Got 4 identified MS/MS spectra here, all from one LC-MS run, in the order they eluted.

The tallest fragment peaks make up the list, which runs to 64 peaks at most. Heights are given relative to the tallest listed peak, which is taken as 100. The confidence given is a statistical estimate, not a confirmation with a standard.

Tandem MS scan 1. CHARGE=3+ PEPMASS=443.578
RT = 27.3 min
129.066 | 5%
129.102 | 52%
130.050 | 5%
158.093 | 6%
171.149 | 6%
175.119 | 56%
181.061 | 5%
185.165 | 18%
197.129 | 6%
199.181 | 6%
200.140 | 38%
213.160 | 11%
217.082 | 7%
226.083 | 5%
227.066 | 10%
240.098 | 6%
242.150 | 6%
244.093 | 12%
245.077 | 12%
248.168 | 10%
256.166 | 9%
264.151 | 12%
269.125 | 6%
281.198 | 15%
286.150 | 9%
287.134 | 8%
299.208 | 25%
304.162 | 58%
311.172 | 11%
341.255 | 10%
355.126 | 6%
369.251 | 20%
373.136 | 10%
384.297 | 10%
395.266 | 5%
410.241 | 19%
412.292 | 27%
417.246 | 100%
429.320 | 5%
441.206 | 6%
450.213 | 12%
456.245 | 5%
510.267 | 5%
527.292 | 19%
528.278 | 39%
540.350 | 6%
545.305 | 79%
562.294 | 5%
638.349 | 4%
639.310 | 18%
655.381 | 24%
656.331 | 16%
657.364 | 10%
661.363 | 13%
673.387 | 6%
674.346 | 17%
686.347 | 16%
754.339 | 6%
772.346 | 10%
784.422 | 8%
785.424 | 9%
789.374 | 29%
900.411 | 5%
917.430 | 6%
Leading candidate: AKVIQDEQLER - 0.99
Calculated monoisotopic mass: 1327.7096 Da; Bond coverage: 9 of 10; Residues whose order the peaks leave open: A1-K2
Fragment annotation: y3+ 417.246; y4+ 545.305; y2+ 304.162; y1+ 175.119; y4-NH3+ 528.278; b2+ 200.140; y6+ 789.374; b4+ 412.292; b3+ 299.208; b6+ 655.381; y4-H2O+ 527.292; VI-CO internal 185.165; y5+ 674.346; y5-H2O+ 656.331; b3-H2O+ 281.198; y4-H2O++ 264.151; y7-H2O++ 450.213; QD internal 244.093; DE internal 245.077; VI internal 213.160; y6-NH3+ 772.346; DE-H2O internal 227.066; KVI internal 341.255; QDE internal 373.136; a4+ 384.297; y2-H2O+ 286.150; b7+ 784.422; y2-NH3+ 287.134; DE-CO internal 217.082; IQ internal 242.150; b5+ 540.350; y7+ 917.430; QDE-H2O internal 355.126; y1-NH3+ 158.093; VIQD internal 456.245; y7-NH3+ 900.411; b4-NH3+ 395.266; b6-NH3+ 638.349

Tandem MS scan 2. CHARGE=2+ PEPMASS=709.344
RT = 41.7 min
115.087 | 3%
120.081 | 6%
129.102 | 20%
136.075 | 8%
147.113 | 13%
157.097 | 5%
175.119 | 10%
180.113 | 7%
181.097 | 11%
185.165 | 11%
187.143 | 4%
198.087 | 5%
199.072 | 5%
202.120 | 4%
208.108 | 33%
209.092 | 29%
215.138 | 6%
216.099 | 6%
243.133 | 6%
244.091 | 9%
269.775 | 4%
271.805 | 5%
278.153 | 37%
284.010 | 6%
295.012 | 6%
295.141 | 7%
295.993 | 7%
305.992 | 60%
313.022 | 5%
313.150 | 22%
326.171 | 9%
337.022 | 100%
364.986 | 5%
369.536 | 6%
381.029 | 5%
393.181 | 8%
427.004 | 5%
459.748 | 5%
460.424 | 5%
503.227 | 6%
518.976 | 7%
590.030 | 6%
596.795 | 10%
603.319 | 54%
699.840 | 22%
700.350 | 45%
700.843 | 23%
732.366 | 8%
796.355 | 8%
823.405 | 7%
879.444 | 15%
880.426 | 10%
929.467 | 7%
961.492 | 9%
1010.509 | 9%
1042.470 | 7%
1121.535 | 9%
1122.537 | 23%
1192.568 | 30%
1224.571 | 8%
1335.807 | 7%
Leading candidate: QPPSQFEPLDMK with an M+1 precursor - 0.85 / QPPSQ(+0.98)FEPLDMK - 0.05
A deamidated peptide is hard to tell from a heavier isotope of the unmodified one.
Calculated monoisotopic mass: 1415.6755 Da; Bond coverage: 6 of 11; Residues whose order the peaks leave open: Q1-Q5, P8-L9
Fragment annotation for the leading candidate: y5+ 603.319; y2+ 278.153; b2-H2O+ 208.108; b2-NH3+ 209.092; b10-H2O+ 13C 1122.537; parent-H2O++ 699.840; PSQ internal 313.150; y1-H2O+ 129.102; y7+ 879.444; y1+ 147.113; b10-H2O+ 1121.535; PLD internal 326.171; y6+ 732.366; b7-H2O+ 796.355; y3+ 393.181; PSQ-H2O internal 295.141; imm(F) 120.081

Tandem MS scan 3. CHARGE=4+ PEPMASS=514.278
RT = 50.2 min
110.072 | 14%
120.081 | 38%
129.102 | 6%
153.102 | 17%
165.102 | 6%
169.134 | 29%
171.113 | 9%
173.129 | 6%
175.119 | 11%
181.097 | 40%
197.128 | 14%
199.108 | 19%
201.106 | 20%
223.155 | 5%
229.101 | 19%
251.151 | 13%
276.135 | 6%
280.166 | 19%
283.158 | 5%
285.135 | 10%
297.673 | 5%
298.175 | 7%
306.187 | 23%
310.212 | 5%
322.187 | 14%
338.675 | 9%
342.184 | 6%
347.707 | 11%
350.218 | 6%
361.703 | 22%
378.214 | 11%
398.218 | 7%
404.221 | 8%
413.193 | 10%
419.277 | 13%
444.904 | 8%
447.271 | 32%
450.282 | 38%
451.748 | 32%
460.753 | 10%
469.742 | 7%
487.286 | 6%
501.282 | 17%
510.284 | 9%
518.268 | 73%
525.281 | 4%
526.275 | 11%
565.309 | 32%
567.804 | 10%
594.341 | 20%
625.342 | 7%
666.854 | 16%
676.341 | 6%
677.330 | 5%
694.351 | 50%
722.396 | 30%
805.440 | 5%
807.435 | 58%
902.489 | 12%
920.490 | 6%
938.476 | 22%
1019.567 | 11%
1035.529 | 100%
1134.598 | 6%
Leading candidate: PVIHFQPTVPMLEDKFR - 0.99
Calculated monoisotopic mass: 2053.0819 Da; Bond coverage: 14 of 16; Residues whose order the peaks leave open: P1-V2, P7-T8
Fragment annotation: y8+ 1035.529; y8++ 518.268; y6+ 807.435; y5+ 694.351; PT-H2O internal 181.097; y3+ 450.282; imm(F) 120.081; b8-H2O++ 451.748; b4+ 447.271; y4+ 565.309; b6+ 722.396; a2+ 169.134; y7+ 938.476; b6++ 361.703; b5+ 594.341; PM-CO internal 201.106; PT internal 199.108; PM internal 229.101; PTV-H2O internal 280.166; b9-H2O++ 501.282; y11++ 666.854; y2+ 322.187; b2+ 197.128; imm(H) 110.072; a4+ 419.277; IH internal 251.151; b8-H2O+ 902.489; y1+ 175.119; IHFQ internal 526.275; b9+ 1019.567; HF internal 285.135; b8++ 460.753; y9++ 567.804; HFQ internal 413.193; PT-CO internal 171.113; b9++ 510.284; y5-H2O++ 338.675; y6++ 404.221; y11+++ 444.904; PTV internal 298.175; IHF internal 398.218; y7++ 469.742; VIH internal 350.218; PML internal 342.184; FQ internal 276.135; b8+ 920.490; y9+ 1134.598; y5-H2O+ 676.341; y5-NH3+ 677.330; b3+ 310.212; y4++ 283.158; b5++ 297.673; IH-CO internal 223.155

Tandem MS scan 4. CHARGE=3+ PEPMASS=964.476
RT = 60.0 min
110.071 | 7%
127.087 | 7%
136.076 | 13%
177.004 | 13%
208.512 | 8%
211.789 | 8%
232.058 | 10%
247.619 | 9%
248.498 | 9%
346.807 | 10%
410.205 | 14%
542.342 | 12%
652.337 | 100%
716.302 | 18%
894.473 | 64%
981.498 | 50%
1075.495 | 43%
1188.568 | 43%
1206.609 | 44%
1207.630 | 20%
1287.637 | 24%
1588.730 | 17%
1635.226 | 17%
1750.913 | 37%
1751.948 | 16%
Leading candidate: VSGDYGHPVYIVQDGPPQSPPNIYYK with an M+1 precursor - 0.90
Calculated monoisotopic mass: 2889.3974 Da; Bond coverage: 8 of 25; Residues whose order the peaks leave open: V1-H7, P8-Y10, Q13-G15, P17-Q18, P20-K26
Fragment annotation: y11++ 652.337; y7+ 894.473; y8+ 981.498; y10+ 1206.609; b11+ 1188.568; b10+ 1075.495; b12+ 1287.637; b7+ 716.302; PPQS internal 410.205; imm(Y) 136.076; imm(H) 110.071

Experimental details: Origin (species): Homo sapiens. Proteins were subjected to digestion with trypsin. Fragmentation type: HCD.